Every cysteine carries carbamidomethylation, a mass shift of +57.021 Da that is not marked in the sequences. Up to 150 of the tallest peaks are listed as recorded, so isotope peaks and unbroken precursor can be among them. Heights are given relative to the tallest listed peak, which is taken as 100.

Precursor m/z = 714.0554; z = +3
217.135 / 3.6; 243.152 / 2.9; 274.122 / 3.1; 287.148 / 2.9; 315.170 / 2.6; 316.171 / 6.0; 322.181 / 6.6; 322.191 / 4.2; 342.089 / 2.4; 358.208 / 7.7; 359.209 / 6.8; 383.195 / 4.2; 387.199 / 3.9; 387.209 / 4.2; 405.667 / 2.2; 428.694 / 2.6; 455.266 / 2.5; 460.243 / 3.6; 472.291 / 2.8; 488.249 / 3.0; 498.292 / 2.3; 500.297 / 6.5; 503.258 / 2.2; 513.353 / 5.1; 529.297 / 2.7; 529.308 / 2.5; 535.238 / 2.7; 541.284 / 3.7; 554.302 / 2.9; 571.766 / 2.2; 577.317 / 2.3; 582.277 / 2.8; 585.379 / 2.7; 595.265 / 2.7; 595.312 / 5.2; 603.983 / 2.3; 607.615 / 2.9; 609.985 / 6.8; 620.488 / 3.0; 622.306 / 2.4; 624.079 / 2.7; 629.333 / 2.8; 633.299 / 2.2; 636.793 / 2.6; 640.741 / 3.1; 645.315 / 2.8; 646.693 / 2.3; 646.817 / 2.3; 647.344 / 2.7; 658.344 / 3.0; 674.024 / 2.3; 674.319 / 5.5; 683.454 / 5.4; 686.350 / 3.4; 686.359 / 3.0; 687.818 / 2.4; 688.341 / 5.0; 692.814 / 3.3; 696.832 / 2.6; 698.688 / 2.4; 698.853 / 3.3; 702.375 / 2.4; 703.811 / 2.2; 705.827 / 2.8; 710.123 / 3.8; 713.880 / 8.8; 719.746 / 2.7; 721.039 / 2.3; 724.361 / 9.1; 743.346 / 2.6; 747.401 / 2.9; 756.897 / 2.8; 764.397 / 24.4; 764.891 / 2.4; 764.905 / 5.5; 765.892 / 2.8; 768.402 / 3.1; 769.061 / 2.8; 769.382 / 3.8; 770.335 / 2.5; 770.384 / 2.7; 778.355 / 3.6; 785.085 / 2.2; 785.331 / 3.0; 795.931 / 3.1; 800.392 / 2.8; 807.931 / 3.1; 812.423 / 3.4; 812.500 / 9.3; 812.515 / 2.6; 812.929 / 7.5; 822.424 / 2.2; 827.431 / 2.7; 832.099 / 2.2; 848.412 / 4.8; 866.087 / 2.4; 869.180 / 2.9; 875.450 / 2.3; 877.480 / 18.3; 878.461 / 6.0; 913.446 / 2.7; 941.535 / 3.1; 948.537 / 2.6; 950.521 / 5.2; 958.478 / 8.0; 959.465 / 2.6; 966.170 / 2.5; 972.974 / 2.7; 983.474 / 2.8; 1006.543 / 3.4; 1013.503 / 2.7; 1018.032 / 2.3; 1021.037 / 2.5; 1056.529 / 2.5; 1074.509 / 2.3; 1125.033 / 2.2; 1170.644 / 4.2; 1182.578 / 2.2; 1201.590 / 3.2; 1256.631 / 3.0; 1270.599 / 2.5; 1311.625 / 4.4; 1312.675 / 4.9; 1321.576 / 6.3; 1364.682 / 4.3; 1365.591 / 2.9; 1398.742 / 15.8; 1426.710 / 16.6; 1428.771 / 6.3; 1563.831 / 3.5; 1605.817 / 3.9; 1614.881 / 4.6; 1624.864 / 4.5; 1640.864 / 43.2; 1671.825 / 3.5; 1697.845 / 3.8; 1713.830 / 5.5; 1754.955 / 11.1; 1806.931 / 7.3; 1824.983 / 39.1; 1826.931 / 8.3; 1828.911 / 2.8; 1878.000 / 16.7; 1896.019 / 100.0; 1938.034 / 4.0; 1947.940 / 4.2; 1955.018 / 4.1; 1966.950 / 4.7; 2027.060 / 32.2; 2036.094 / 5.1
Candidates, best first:
- IMAALLENNQTEEGIRLPK (99%)
PTMs: none | Backbone bonds with an ion: 12 of 18 | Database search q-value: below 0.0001
Fragment matches:
| m/z | ion |
|---|---|
| 217.135 | a2+ |
| 274.122 | internal-MAA |
| 316.171 | b3+ |
| 359.209 | a4+ |
| 387.209 | b4+ |
| 500.297 | b5+ |
| 513.353 | y4+ |
| 577.317 | y10-NH3++ |
| 683.454 | y6+ |
| 764.397 | y13++ |
| 764.905 | y13++ 13C |
| 812.423 | y14-NH3++ |
| 812.500 | y7+ |
| 877.480 | y15++ |
| 941.535 | y8+ |
| 1170.644 | y10+ |
| 1182.578 | b11-NH3+ |
| 1311.625 | b12-NH3+ |
| 1398.742 | y12+ |
| 1640.864 | y14+ |
| 1824.983 | y16+ |
| 1878.000 | y17-H2O+ |
| 1896.019 | y17+ |
| 2027.060 | y18+ |

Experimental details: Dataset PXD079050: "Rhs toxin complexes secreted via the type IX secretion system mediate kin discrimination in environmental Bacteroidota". Sample origin: Chryseobacterium nematophagum. Recorded for this sample: material: culture supernatant (secreted proteins); time: overnight culture; extract: TCA precipitation. The peptides come from proteins digested with trypsin. MS/MS acquired on timsTOF HT.